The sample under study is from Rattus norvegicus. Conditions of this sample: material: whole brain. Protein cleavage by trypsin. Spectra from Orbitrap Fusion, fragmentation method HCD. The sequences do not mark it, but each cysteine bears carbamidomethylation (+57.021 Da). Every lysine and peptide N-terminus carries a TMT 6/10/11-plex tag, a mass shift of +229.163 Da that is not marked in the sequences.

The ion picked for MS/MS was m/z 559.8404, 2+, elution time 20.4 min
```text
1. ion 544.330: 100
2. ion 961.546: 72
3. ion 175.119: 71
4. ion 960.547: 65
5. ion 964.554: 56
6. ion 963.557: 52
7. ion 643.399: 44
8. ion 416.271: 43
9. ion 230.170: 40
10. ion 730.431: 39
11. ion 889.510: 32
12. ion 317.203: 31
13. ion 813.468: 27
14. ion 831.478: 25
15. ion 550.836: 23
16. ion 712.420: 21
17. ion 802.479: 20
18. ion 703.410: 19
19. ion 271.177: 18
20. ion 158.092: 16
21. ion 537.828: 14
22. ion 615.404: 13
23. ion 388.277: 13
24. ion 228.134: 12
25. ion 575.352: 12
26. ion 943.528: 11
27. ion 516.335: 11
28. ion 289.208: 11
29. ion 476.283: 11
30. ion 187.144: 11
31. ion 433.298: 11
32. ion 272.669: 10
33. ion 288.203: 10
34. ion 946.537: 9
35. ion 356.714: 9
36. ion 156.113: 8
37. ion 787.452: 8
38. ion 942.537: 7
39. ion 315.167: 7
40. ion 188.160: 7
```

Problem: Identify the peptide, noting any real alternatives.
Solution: SVQVSTLR 99%

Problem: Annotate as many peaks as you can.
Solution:
y1 +R	175.12
y2 +L	288.20
y4 +ST	476.28
y5 +V	575.35
y6 +Q	703.41
y7 +V	802.48
b1 +S	317.20
b2 +V	416.27
b3 +Q	544.33
b4 +V	643.40
b5 +S	730.43
b6 +T	831.48
y1-NH3	158.09
y2-NH3	271.18
b5-H2O	712.42
b6-H2O	813.47
a1	289.21
a2	388.28
a3	516.34
a4	615.40
prec-H2O 2+	550.84
internal VQ	228.13
internal QVS	315.17
cleaved tag	230.17

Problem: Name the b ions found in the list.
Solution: b1, b2, b3, b4, b5 and b6.